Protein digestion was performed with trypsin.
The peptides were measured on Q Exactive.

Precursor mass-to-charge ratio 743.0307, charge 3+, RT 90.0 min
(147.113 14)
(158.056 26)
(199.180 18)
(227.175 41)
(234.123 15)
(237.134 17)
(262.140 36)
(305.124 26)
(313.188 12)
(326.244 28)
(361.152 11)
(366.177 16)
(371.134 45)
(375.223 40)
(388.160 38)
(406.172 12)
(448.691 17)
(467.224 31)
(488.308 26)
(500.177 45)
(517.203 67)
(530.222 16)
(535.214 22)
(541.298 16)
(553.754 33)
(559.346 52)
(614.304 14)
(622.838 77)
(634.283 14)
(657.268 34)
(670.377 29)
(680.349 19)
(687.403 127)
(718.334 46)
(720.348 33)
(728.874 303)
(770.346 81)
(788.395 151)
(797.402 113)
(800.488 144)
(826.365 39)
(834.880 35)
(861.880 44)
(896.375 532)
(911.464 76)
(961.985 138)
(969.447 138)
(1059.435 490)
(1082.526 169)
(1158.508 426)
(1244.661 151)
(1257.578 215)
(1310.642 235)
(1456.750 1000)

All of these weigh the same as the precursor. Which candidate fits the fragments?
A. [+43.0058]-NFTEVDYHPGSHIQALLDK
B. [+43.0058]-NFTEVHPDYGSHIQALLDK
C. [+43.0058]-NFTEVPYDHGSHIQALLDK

B, namely [+43.0058]-NFTEVHPDYGSHIQALLDK. b and y ions with a match: 17 for A, 22 for B and 17 for C.

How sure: 90%
Explained peaks: [(147.113, "y1"), (158.056, "b1"), (199.180, "internal LL-28"), (227.175, "internal LL"), (237.134, "internal VH"), (262.140, "y2"), (305.124, "b2"), (313.188, "internal IQA"), (366.177, "internal EVH"), (375.223, "y3"), (388.160, "b3-18"), (406.172, "b3"), (467.224, "internal TEVH"), (488.308, "y4"), (517.203, "b4-18"), (535.214, "b4"), (541.298, "y10^2"), (559.346, "y5"), (622.838, "y11^2"), (634.283, "b5"), (670.377, "y6-17"), (680.349, "y12^2"), (687.403, "y6"), (728.874, "y13^2"), (788.395, "y14-18^2"), (797.402, "y14^2"), (800.488, "y7"), (826.365, "b14-17^2"), (834.880, "b14^2"), (861.880, "b15-17^2"), (911.464, "y16^2"), (961.985, "y17^2"), (1244.661, "y11"), (1456.750, "y13")]